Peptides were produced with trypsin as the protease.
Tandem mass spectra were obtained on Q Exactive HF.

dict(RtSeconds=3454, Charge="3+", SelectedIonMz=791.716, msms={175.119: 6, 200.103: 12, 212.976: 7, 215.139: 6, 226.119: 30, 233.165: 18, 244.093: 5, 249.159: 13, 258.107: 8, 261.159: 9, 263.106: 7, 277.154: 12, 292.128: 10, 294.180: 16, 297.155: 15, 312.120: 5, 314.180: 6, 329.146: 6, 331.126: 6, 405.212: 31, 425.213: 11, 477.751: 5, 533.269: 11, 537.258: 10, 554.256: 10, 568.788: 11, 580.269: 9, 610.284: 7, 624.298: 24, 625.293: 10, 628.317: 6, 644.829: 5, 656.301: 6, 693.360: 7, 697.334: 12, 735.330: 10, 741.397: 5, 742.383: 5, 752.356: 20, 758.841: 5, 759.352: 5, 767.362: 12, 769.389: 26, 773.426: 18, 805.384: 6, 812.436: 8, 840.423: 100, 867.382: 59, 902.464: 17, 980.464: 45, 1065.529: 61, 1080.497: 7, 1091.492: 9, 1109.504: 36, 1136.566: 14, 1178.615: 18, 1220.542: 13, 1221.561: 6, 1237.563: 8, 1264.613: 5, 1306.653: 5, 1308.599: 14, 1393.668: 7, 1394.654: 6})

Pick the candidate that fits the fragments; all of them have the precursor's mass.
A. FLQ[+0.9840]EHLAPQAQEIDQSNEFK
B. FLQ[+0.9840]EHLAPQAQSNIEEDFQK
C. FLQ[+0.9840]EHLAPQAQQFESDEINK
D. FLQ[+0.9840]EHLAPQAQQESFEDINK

Final answer: A, FLQ[+0.9840]EHLAPQAQEIDQSNEFK.

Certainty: 0.95
Annotated peaks: 294.180 y2+, 537.258 y4+, 624.298 y5+, 752.356 y6+, 867.382 y7+, 980.464 y8+, 1109.504 y9+, 1237.563 y10+, 1308.599 y11+, 767.362 y13++, 261.159 b2+, 656.301 b5+, 769.389 b6+, 840.423 b7+, 1065.529 b9+, 533.269 b9++, 1136.566 b10+, 568.788 b10++, 1264.613 b11+, 1393.668 b12+, 697.334 b12++, 277.154 y2-NH3+, 405.212 y3-H2O+, 735.330 y6-NH3+, 1091.492 y9-H2O+, 1220.542 y10-NH3+, 610.284 y10-H2O++, 758.841 y13-NH3++, 233.165 a2+, 200.103 int(QA), 226.119 int(PQ), 244.093 int(DQ), 258.107 int(QE), 297.155 int(APQ), 329.146 int(AQE), 331.126 int(DQS), 425.213 int(PQAQ), 554.256 int(PQAQE)